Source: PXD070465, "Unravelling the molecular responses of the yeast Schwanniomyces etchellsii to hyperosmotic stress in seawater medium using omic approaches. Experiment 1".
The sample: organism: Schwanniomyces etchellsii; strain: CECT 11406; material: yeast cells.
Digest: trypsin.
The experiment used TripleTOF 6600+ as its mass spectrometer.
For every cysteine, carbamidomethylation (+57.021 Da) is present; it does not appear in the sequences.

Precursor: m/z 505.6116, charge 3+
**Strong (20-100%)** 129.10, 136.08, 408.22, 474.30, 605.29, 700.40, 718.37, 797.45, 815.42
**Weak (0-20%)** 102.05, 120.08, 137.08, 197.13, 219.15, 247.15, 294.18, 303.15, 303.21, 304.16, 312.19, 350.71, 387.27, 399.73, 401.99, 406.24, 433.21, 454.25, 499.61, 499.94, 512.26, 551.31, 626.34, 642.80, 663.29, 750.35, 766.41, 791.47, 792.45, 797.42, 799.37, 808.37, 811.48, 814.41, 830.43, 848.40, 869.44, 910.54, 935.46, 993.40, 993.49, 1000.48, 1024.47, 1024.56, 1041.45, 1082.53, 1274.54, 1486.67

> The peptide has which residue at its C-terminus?
Arginine (R)

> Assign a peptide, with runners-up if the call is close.
FVKVPEPLTAEER
How sure: 99%

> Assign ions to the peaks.
ion	m/z
y2	304.16
y3	433.21
y5	605.29
y5++	303.15
y6	718.37
y7	815.42
y7++	408.22
b2	247.15
b4	474.30
b6	700.40
b6++	350.71
b7	797.45
b8	910.54
y7-H2O	797.42
y9-H2O++	512.26
y11-NH3++	626.34
a2	219.15
p-H2O+++	499.61
p-NH3+++	499.94
imm. F	120.08

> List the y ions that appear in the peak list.
y2, y3, y5, y6 and y7.